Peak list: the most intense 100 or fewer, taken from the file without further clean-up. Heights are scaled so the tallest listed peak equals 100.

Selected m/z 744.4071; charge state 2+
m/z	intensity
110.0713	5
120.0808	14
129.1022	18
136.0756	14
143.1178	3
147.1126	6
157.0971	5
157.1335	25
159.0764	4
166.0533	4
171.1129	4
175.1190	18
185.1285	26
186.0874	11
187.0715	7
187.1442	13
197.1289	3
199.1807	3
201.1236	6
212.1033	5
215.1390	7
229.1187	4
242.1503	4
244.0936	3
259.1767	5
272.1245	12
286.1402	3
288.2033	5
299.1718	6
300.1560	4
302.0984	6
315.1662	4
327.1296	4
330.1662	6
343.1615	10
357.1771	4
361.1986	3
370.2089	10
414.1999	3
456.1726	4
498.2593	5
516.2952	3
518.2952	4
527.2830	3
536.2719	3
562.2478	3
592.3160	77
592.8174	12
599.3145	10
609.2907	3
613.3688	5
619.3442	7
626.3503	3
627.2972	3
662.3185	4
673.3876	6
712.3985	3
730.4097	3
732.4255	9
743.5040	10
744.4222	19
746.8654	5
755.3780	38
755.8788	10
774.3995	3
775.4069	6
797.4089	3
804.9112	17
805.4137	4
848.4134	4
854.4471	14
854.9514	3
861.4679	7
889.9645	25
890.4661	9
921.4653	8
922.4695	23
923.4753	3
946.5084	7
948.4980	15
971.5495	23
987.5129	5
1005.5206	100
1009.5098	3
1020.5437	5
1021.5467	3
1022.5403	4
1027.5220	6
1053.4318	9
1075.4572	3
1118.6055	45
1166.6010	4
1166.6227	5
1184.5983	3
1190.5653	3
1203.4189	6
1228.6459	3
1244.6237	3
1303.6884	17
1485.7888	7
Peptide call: ALGQIGSELTTELR, almost certain
Molecular formula: C63H110N18O23
Precursor mass error: +0.4 ppm
Explained intensity: 33%
Backbone bonds with an ion: 11 of 13
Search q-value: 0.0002
Order not fixed by the main ion series: A1-L2, T11-E12
Fragment annotation: 1005.5206: y9, 1118.6055: y10, 185.1285: b2, 157.1335: a2, 175.1190: y1, 1303.6884: y12, 948.4980: y8, 370.2089: b4, 732.4255: y6, 861.4679: y7, 619.3442: y5, 330.1662: int(SEL), 299.1718: int(LGQ), 288.2033: y2, 987.5129: y9-H2O, 242.1503: b3, 518.2952: y4, 1228.6459: y11-H2O

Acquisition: The protease here was trypsin. The spectra were recorded on Orbitrap Exploris 480.